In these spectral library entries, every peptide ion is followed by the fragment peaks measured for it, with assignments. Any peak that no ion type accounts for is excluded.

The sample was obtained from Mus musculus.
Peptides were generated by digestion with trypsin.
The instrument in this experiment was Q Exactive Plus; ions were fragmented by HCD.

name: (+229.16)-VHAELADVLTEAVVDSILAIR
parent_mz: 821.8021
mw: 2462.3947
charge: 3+
masses: [102.055,110.071,158.092,175.118,197.128,215.139,230.169,231.097,288.202,300.155,302.134,333.691,359.239,390.231,425.751,466.296,472.323,483.265,532.799,589.338,630.858,666.375,672.440,787.462,886.534,965.523,985.601,1056.629,1064.585,1065.593,1185.677]
heights: [3.39,2.29,2.59,17.68,2.76,6.18,21.30,2.91,2.41,2.44,3.11,22.31,5.55,17.59,8.67,9.44,3.34,100.00,15.77,5.63,16.43,5.58,18.79,8.58,10.82,17.98,12.05,5.82,3.04,3.15,2.39]
assignment: ["immonium E","immonium H","y1-NH3","y1","internal LT-H2O","internal LT","intact tag","internal TE","y2","internal LAD","internal TEA","b4²⁺","y3","b5²⁺","b6²⁺","b2","y4","b7²⁺","b8²⁺","b9²⁺","b10-H2O²⁺","b4","y6","y7","y8","b7","y9","y10","b8","b8 iso1","y11"]
Estimated probability: 0.99

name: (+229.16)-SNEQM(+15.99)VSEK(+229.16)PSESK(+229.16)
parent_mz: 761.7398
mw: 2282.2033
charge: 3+
masses: [230.170,289.206,317.201,376.275,403.249,431.245,463.306,532.292,560.286,567.348,592.351,631.870,660.351,675.384,679.376,688.343,724.920,725.421,740.406,754.391,755.734,771.378,776.432,870.448,957.476,1086.525]
heights: [68.67,3.74,6.65,7.53,2.66,5.32,12.39,5.53,12.32,13.00,2.49,3.06,5.07,4.80,5.37,9.89,2.34,3.18,100.00,3.81,2.16,5.55,30.78,4.22,2.62,3.48]
assignment: ["intact tag","a1","b1","y1","a2","b2","y2","a3","b3","y6²⁺","y3","y7²⁺","a4","y8²⁺","y4","b4","y9²⁺","y9²⁺ iso1","precursor-CH4SO³⁺","b9²⁺","precursor-H2O³⁺","b5-CH4SO","y5","b6-CH4SO","b7-CH4SO","b8-CH4SO"]
Estimated probability: 0.99

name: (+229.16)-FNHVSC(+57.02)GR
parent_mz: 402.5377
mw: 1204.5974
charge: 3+
masses: [110.072,112.087,120.081,133.043,158.092,175.119,215.114,218.059,220.075,230.170,232.140,248.070,306.160,314.674,349.243,375.144,377.238,392.171,462.175,463.287,479.203,491.281,560.261,578.272,600.346,611.313,628.340]
heights: [100.00,4.57,2.55,3.70,11.74,21.40,4.67,2.43,2.97,54.69,5.72,8.53,6.63,6.43,6.93,4.42,18.44,6.35,4.04,13.90,51.86,59.72,2.01,14.12,11.57,7.51,9.38]
assignment: ["immonium H","immonium R-NH3","immonium F","immonium C(cam)","y1-NH3","y1","y2-NH3","internal C(+57.02)G","internal SC(+57.02)-CO","intact tag","y2","internal SC(+57.02)","b3-NH3²⁺","b3²⁺","a1","y3-NH3","b1","y3","y4-NH3","a2","y4","b2","y5-H2O","y5","a3","b3-NH3","b3"]
Estimated probability: 0.99